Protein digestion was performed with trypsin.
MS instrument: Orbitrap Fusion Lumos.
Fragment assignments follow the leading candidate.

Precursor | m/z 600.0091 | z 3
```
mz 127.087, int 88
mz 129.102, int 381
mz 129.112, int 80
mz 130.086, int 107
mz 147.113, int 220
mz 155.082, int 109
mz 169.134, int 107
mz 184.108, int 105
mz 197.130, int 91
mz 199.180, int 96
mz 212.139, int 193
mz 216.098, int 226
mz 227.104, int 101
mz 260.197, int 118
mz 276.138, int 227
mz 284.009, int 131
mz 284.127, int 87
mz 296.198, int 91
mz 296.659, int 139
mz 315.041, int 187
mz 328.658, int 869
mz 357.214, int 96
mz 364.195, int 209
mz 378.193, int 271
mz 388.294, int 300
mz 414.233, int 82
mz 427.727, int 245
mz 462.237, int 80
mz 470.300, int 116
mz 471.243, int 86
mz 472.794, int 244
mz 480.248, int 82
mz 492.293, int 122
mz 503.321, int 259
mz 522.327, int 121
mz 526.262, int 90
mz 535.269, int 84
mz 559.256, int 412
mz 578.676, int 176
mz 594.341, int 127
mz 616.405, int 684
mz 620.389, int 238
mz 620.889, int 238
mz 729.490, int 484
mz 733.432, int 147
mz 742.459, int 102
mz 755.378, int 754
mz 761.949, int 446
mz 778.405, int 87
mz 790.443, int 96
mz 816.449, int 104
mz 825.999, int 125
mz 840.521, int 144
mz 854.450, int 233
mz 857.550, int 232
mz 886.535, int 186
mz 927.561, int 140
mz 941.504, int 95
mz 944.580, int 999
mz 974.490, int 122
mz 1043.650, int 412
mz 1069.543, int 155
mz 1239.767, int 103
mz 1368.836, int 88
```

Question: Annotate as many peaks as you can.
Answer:
ion	m/z
int. GP-CO	127.087
y1-H2O	129.102
y1-NH3	130.086
y1	147.113
int. GP	155.082
int. PV-CO	169.134
int. PV	197.130
b2-CH4SO	212.139
int. SQ	216.098
int. PE	227.104
y2	260.197
b2	276.138
int. GPE	284.127
int. PVV	296.198
b6^2+	328.658
int. IDK	357.214
b7^2+	378.193
y3	388.294
b8^2+	427.727
b9-H2O^2+	462.237
int. IIDK	470.300
b9^2+	471.243
y8^2+	472.794
y4	503.321
y9^2+	522.327
b10-H2O^2+	526.262
b10^2+	535.269
b5	559.256
p-CH4SO^3+	578.676
p-NH3^3+	594.341
y5	616.405
y11^2+	620.389
y11^2+ 13C	620.889
y6	729.490
y13^2+	733.432
b7	755.378
y14^2+	761.949
b8-CH4SO	790.443
y15^2+	825.999
y7-NH3	840.521
b8	854.450
y7	857.550
y8-NH3	927.561
y8	944.580
y9	1043.650
b10	1069.543
y11	1239.767

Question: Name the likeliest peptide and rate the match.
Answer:
- M[+15.9949]KGPEPVVSQIIDKLK | 99%

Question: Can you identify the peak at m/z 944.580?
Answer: It is y8 at m/z 944.580: the last 8 residues (SQIIDKLK), charge 1+.

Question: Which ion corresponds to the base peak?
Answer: The signal at m/z 944.580 corresponds to y8, namely the last 8 residues (SQIIDKLK), charge 1+.